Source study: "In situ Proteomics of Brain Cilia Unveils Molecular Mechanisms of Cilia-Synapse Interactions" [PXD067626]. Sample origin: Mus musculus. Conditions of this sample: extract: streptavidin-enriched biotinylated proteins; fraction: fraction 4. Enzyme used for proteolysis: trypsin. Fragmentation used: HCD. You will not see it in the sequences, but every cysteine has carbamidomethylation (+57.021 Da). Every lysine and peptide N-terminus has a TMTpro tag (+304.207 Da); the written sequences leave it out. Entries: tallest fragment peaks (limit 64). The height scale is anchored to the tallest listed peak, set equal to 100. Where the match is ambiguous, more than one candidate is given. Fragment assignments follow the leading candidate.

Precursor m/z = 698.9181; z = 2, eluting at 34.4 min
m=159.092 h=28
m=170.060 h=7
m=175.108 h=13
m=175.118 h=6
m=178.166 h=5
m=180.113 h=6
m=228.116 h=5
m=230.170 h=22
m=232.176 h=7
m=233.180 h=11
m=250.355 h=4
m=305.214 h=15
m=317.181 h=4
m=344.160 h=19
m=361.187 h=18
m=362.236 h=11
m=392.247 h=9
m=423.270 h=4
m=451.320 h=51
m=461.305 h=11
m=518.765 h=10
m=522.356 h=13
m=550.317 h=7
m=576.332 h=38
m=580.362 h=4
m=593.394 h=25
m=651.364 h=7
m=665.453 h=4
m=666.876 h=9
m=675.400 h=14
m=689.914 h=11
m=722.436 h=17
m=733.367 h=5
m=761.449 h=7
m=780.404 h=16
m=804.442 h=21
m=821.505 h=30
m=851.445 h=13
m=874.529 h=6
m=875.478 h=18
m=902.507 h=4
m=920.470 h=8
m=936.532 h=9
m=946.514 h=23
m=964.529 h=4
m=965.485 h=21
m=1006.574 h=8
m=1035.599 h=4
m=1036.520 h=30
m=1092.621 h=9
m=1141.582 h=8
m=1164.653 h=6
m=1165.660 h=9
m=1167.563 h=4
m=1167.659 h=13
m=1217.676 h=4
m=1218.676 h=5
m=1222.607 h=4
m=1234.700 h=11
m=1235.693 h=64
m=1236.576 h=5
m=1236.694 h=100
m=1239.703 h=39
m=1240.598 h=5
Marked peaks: y1+ (451.320); y2+ (522.356); y3+ (593.394); y4+ (722.436); y5+ (821.505); y6+ (936.532); y7+ (1035.599); b1+ (362.236); b2+ (461.305); b3+ (576.332); b4+ (675.400); b5+ (804.442); b6+ (875.478); b7+ (946.514); p-H2O++ (689.914); cleaved tag (305.214)
Candidates, best first:
- GVDVEAAK: 99%
Mods: only the fixed ones
Formula: C49[13C]14H107N11[15N]4O19
Error: -0.2 ppm
Share of listed intensity explained: 34%
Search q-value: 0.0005
Source protein: Protein phosphatase 1 regulatory subunit 12C (Ppp1r12c, Q3UMT1)
Protein's organism: Mus musculus
Observed mass: 1395.822 Da